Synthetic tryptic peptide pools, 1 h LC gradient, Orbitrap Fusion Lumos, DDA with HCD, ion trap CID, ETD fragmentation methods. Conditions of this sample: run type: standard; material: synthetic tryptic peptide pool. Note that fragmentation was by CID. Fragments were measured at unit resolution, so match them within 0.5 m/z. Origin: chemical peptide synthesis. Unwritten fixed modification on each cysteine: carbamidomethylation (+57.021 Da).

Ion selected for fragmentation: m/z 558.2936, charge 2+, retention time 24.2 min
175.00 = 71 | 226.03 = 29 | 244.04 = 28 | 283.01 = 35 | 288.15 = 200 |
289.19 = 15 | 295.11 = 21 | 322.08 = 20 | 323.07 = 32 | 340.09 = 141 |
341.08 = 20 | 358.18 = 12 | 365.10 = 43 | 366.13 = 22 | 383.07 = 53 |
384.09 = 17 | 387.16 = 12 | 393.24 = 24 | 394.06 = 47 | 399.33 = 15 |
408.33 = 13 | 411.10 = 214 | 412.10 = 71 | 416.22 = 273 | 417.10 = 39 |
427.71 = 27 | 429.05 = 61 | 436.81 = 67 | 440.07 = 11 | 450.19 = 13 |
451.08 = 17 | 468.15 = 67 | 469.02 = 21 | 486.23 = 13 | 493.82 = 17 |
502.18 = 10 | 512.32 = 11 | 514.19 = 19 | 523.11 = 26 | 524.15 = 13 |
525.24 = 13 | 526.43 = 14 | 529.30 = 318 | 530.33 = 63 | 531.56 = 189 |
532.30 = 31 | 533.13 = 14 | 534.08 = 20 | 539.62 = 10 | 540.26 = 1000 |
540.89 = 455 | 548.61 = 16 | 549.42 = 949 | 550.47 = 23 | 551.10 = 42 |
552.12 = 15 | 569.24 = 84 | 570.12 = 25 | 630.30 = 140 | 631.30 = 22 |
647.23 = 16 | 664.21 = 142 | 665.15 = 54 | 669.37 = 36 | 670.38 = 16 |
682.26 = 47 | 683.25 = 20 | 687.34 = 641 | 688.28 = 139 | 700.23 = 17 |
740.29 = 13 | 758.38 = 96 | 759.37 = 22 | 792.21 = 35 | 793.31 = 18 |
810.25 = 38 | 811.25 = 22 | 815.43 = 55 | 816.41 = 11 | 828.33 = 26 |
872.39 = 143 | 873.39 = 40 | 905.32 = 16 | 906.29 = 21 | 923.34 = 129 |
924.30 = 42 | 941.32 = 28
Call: ENGGAGTLQIR
Posterior probability: 0.99
Elemental formula: C45H78N16O17
Theoretical neutral mass: 1114.5731 Da
Error: -0.4 ppm
Matched intensity: 58%
Bond coverage: 9 of 10
Precursor neutral mass: 1114.573 Da
Fragment matches: 175.00 (y1+), 226.03 (b2-H2O+), 244.04 (b2+), 283.01 (b3-H2O+), 288.15 (y2+), 340.09 (b4-H2O+), 411.10 (b5-H2O+), 416.22 (y3+), 417.10 (y3+ 13C), 429.05 (b5+), 468.15 (b6-H2O+), 529.30 (y4+), 530.33 (y4+ 13C), 549.42 (parent-H2O++), 569.24 (b7-H2O+), 630.30 (y5+), 631.30 (y5+ 13C), 669.37 (y6-H2O+), 682.26 (b8-H2O+), 687.34 (y6+), 688.28 (y6+ 13C), 758.38 (y7+), 759.37 (y7+ 13C), 810.25 (b9-H2O+), 815.43 (y8+), 816.41 (y8+ 13C), 828.33 (b9+), 872.39 (y9+), 873.39 (y9+ 13C), 923.34 (b10-H2O+), 941.32 (b10+)